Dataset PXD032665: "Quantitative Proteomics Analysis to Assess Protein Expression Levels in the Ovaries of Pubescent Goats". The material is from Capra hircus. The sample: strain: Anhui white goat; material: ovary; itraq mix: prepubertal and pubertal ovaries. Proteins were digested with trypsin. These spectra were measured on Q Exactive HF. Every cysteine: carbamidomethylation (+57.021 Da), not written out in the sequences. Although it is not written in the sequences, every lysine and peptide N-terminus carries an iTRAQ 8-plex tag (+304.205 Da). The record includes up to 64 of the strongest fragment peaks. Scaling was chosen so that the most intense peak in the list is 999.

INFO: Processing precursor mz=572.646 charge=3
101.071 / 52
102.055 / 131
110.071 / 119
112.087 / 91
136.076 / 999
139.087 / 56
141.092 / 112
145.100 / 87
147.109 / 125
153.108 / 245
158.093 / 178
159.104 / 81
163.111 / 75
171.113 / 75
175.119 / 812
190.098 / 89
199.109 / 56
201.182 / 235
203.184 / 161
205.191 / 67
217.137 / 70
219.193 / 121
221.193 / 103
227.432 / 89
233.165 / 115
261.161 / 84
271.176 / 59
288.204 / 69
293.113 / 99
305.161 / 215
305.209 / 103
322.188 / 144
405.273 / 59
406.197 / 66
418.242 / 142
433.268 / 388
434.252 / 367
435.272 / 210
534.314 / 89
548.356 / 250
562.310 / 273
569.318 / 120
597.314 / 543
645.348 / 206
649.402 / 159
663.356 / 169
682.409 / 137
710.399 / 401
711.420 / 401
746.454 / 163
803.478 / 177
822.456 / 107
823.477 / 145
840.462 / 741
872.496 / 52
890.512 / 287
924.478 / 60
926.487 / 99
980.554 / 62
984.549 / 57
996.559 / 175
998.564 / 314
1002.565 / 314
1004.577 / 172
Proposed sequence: QETYSGPTLFLR (confidence 0.99)
PTMs: only the fixed ones
Calculated monoisotopic mass: 1714.9197 Da
Share of listed intensity explained: 42%
Backbone bonds with an ion: 11 of 11
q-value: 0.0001
Source protein: Abhydrolase domain containing 11 (ABHD11, A0A452FPV9)
Position in protein: 241-252
Protein's organism: Capra hircus
Ions assigned:
  101.071 immonium Q
  102.055 immonium E
  112.087 immonium R-NH3
  136.076 immonium Y
  158.093 y1-NH3+
  175.119 y1+
  271.176 y2-NH3+
  288.204 y2+
  405.273 a1+
  418.242 y3-NH3+
  433.268 b1+
  435.272 y3+
  534.314 a2+
  548.356 y4+
  562.310 b2+
  645.348 b3-H2O+
  649.402 y5+
  663.356 b3+
  746.454 y6+
  803.478 y7+
  872.496 y8-H2O+
  890.512 y8+